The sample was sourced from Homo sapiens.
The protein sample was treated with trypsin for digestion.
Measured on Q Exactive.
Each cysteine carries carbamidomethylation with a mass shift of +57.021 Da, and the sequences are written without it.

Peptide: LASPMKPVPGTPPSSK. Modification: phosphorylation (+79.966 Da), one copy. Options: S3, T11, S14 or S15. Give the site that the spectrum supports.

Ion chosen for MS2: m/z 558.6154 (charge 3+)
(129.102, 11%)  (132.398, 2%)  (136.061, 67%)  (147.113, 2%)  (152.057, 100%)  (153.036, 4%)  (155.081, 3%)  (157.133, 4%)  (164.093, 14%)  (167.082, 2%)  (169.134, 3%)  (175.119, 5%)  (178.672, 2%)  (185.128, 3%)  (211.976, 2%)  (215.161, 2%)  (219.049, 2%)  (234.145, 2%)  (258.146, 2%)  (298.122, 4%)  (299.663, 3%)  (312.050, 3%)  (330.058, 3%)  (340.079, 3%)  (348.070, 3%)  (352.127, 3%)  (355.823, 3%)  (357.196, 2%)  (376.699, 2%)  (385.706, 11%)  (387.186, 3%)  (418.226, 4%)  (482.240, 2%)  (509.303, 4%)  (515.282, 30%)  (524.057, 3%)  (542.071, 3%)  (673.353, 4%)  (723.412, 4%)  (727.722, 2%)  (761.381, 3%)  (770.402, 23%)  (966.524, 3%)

It is on S3, making the peptide LAS[Phospho]PMKPVPGTPPSSK. Looking at y8 2+ at 385.706, y7 at 673.353 and y8 at 770.402, the match is with S3, not with T11. Take y8 2+ at 385.706, y5 at 515.282 and y8 at 770.402: this evidence fits S3 and not S14. S3, not S15, is consistent with y8 2+ at 385.706, y5 at 515.282 and y8 at 770.402.

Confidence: very high
Fragment annotation:
  129.102 y1-H2O
  147.113 y1
  157.133 a2
  185.128 b2
  234.145 y2
  258.146 y5 2+
  299.663 y6-H2O 2+
  352.127 b3
  357.196 int(PMK)
  376.699 y8-H2O 2+
  385.706 y8 2+
  418.226 y4
  482.240 b5-H3PO4
  515.282 y5
  673.353 y7
  770.402 y8
  966.524 y10